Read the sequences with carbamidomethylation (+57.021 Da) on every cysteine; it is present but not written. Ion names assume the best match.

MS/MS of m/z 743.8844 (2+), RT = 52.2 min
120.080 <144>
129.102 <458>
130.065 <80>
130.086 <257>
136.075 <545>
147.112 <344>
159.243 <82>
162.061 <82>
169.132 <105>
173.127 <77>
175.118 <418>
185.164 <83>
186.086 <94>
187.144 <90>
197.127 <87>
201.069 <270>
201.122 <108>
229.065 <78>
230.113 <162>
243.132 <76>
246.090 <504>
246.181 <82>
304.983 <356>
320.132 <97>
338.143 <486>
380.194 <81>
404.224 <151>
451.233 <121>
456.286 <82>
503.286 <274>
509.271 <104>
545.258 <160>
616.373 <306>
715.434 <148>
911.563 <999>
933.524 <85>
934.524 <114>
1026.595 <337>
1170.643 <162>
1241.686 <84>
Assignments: y1 +R at 175.118, y4 +SAA at 404.224, y5 +V at 503.286, y6 +I at 616.373, y7 +V at 715.434, y9 +PV at 911.563, y9++ at 456.286, y10 +D at 1026.595, y12 +GS at 1170.643, y13 +A at 1241.686, b2 +MN at 246.090, b2-NH3 at 229.065, internal PV-CO at 169.132, internal NA at 186.086, internal PV at 197.127, internal SAA at 230.113
Hits:
1) MNAGSDPVVIVSAAR, probability 99%
Modified residues: none
Calculated monoisotopic mass: 1485.7610 Da
Error: -4.5 ppm
Matched intensity: 48%
Protein match: Acetyl-CoA acetyltransferase, cytosolic (Acat2, Q8CAY6)
Taxon: Mus musculus
Measured neutral mass: 1485.754 Da

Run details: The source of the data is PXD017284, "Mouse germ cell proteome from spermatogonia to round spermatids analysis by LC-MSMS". Sample source (organism): Mus musculus. Experimental condition: material: male germ cells; fraction: fraction 3. Protease for the digest: trypsin. The instrument was Q Exactive HF, and the fragmentation method was HCD.